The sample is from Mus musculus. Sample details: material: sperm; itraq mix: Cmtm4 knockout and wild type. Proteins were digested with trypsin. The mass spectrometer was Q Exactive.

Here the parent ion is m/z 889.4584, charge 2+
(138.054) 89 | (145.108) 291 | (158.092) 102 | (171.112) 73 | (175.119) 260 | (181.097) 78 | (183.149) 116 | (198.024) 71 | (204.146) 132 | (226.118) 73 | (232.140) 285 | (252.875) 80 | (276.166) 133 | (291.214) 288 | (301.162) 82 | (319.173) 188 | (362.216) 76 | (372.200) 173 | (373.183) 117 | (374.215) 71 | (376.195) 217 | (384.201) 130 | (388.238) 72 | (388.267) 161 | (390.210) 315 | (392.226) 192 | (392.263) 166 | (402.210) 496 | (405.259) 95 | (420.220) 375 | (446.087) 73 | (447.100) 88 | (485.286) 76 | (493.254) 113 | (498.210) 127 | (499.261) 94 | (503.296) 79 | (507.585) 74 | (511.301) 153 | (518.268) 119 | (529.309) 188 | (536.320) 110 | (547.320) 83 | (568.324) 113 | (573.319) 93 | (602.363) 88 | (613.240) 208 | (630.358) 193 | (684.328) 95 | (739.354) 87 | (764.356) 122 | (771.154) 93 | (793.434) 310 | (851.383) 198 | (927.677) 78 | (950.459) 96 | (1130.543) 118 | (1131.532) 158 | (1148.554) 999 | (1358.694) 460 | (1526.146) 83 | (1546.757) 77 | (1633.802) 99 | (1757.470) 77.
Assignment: [iTRAQ4plex]-SSTPLPTVSSSAENTR
Chance of being right: 0.99
Molecular formula: C70[13C]3H124N21[15N]O29
Calculated monoisotopic mass: 1776.8976 Da
Precursor mass error: +2.6 ppm
Share of listed intensity explained: 56%
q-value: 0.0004
Protein: Lamina-associated polypeptide 2, isoforms alpha/zeta (Tmpo, Q61033)
Position in protein: 157-172
Protein's organism: Mus musculus
Fragment assignments:
m/z 175.12: y1
m/z 276.17: y2
m/z 390.21: y3
m/z 764.36: y7
m/z 851.38: y8
m/z 950.46: y9
m/z 1148.55: y11
m/z 1358.69: y13
m/z 1546.76: y15
m/z 232.14: b1
m/z 319.17: b2
m/z 420.22: b3
m/z 630.36: b5
m/z 158.09: y1-NH3
m/z 372.20: y3-H2O
m/z 373.18: y3-NH3
m/z 1130.54: y11-H2O
m/z 1131.53: y11-NH3
m/z 301.16: b2-H2O
m/z 402.21: b3-H2O
m/z 499.26: b4-H2O
m/z 204.15: a1
m/z 392.23: a3
m/z 602.36: a5
m/z 145.11: intact tag